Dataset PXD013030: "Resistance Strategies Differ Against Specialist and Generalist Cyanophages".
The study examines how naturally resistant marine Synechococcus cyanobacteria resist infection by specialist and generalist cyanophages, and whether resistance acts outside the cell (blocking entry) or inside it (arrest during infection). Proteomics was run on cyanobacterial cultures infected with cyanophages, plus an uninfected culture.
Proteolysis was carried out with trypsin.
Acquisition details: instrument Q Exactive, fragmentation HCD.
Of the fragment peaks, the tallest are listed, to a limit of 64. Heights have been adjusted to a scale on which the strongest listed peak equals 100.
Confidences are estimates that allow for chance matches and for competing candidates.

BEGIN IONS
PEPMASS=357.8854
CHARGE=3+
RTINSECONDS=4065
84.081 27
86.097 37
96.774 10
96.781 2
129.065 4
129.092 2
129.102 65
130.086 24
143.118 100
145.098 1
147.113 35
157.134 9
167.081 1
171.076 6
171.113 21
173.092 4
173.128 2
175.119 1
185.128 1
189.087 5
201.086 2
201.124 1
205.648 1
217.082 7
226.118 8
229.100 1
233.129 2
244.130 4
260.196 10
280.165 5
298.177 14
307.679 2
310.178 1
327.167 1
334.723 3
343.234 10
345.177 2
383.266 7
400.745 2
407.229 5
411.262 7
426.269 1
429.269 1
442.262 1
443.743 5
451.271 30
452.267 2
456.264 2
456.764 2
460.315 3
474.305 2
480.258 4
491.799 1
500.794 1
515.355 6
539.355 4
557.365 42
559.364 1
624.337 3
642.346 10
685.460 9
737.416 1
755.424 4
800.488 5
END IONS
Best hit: AVTDKPSLIK (prob. 65%); alternatively AVTDKPSIIK (prob. 35%)
Precursor neutral mass: 1070.634 Da
Explained peaks, taking the likeliest candidate:
ion	m/z
K-NH3 immonium	84.08
L/I immonium	86.10
y1-H2O	129.10
y1-NH3	130.09
a2	143.12
y1	147.11
b2	171.11
internal VT-CO	173.13
internal TD-CO	189.09
internal VT	201.12
internal TD	217.08
internal DK	244.13
y2	260.20
internal PSL-H2O	280.17
internal PSL	298.18
internal TDK-H2O	327.17
y6-NH3++	334.72
y6++	343.23
internal TDK	345.18
y7++	400.75
internal PSLI	411.26
internal KPSL	426.27
y8-H2O++	442.26
y8++	451.27
y4	460.32
y9-H2O++	491.80
y5-H2O	539.36
y5	557.37
y6	685.46
y7	800.49